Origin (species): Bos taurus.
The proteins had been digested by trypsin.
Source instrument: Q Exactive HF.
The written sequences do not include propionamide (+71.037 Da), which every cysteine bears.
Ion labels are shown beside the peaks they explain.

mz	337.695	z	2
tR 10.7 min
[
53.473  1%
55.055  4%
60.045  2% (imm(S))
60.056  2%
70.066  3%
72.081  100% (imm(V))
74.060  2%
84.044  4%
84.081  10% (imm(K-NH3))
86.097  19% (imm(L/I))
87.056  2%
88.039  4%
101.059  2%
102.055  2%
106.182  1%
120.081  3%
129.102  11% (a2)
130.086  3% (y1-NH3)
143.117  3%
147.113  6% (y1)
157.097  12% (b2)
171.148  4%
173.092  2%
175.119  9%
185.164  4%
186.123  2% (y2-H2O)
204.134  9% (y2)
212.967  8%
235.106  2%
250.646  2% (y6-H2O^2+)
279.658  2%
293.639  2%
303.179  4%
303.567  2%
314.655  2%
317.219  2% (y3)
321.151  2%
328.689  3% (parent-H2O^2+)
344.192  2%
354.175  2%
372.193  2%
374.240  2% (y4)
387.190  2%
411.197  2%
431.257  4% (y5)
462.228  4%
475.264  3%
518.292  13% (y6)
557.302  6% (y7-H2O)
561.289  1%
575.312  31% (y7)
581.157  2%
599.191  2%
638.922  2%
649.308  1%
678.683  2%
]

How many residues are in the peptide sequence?
Peptide length = 8 residues.

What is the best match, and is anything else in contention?
VGSGGLGK
Est. probability: 0.99
Close rivals: -

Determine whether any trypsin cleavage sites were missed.
Count: 0.

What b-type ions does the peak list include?
b2.

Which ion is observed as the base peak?
m/z 72.081, ion imm(V), the immonium ion of valine.

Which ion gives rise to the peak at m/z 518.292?
The peak at m/z 518.292 is assigned to y6, which represents the last 6 residues (SGGLGK), charge 1+.